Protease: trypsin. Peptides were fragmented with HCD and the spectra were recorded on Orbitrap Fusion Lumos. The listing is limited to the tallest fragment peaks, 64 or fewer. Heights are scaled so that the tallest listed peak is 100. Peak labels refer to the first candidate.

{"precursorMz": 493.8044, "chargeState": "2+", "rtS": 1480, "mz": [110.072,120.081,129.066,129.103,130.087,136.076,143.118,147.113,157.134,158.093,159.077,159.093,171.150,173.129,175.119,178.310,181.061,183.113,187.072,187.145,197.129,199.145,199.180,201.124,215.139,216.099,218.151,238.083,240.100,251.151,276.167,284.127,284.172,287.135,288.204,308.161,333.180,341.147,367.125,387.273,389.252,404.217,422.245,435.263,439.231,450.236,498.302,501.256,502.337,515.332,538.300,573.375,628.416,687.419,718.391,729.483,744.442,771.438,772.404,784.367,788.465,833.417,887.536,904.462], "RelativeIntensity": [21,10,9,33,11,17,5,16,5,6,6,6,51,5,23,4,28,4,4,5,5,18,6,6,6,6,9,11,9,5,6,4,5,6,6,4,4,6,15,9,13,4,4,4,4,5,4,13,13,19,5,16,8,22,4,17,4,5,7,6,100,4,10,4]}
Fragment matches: y1 at 175.119, y2 at 276.167, y3 at 389.252, y4 at 502.337, y5 at 573.375, y6 at 687.419, y7 at 788.465, y8 at 887.536, b2 at 199.145, y1-NH3 at 158.093, y7-NH3 at 771.438, y8-H2O++ at 435.263, a2 at 171.150, internal VT-CO at 173.129, internal VT-H2O at 183.113, internal LT-CO at 187.145, internal LT-H2O at 197.129, internal VT at 201.124, internal LT at 215.139, internal TN at 216.099, internal TNA at 287.135
Peptide: VVTNALLTR 0.99
Modified residues: none; Elemental formula: C43H79N13O13; Mass error: +2.2 ppm; Explained intensity: 46%; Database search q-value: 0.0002; Precursor neutral mass: 985.594 Da; Stretches of unproven order: none